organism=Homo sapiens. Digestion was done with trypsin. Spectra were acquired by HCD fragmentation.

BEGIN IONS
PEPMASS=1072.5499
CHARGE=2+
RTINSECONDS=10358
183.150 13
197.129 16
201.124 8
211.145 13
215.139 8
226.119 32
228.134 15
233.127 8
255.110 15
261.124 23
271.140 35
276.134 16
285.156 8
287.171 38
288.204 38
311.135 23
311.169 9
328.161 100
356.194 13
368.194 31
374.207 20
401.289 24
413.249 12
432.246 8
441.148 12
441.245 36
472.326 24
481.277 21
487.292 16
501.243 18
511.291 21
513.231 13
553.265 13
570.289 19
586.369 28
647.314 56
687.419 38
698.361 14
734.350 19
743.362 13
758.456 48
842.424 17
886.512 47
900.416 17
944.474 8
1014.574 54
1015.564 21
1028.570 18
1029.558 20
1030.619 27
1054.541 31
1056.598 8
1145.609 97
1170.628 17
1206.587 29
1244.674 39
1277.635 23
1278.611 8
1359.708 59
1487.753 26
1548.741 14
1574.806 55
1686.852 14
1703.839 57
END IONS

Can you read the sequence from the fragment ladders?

The precursor at m/z 1072.5499 with charge 2+ has a neutral mass of 2143.085 Da.

The y ladder begins at 19.018 (water plus a proton) and is read from the C-terminus:
y2 288.204: +269.186 = a gap that could be L/I + R
y3 401.289: +113.085 = L/I
y4 472.326: +71.037 = A
y5 586.369: +114.043 = N
y6 687.419: +101.050 = T
y7 758.456: +71.037 = A
y8 886.512: +128.056 = Q
y9 1014.574: +128.062 = Q
y10 1145.609: +131.035 = M
y11 1244.674: +99.065 = V
y12 1359.708: +115.034 = D
y13 1487.753: +128.045 = Q
y15 1703.839: +216.086 = a gap that could be D + T, or E + S
Intact peptide (MH+) less the final y ion: 440.25 = unidentified residues

Starting from a proton (1.007), the b series reads from the N-terminus:
b2 271.140: +270.133 = a gap that could be N + R
b3 328.161: +57.021 = G
b4 441.245: +113.084 = L/I
b5 570.289: +129.044 = E
b? 900.416: +330.127 = unidentified residues

The complement of y 1487.753 lies 87.06 from b 570.289: S

Sequence with mass gaps: {270.133}GLESQDVMQQATNAL{269.186}. Mass does not tell L from I, so L stands for either.

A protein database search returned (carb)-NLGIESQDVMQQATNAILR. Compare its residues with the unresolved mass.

(carb)-NL weighs 270.133, for the gap of 270.133.
LR weighs 269.185, for the gap of 269.186.
Total: 2143.069 Da calculated, 2143.085 Da from the precursor.

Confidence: 0.99
Identified fragments: 328.161 (b3), 1145.609 (y10), 1359.708 (y12), 1703.839 (y15), 1574.806 (y14), 1014.574 (y9), 758.456 (y7), 886.512 (y8), 1244.674 (y11), 687.419 (y6), 288.204 (y2), 441.245 (b4), 271.140 (b2), 586.369 (y5), 1487.753 (y13), 401.289 (y3), 472.326 (y4), 311.135 (b3-NH3), 570.289 (b5), 900.416 (b8), 553.265 (b5-NH3), 413.249 (a4)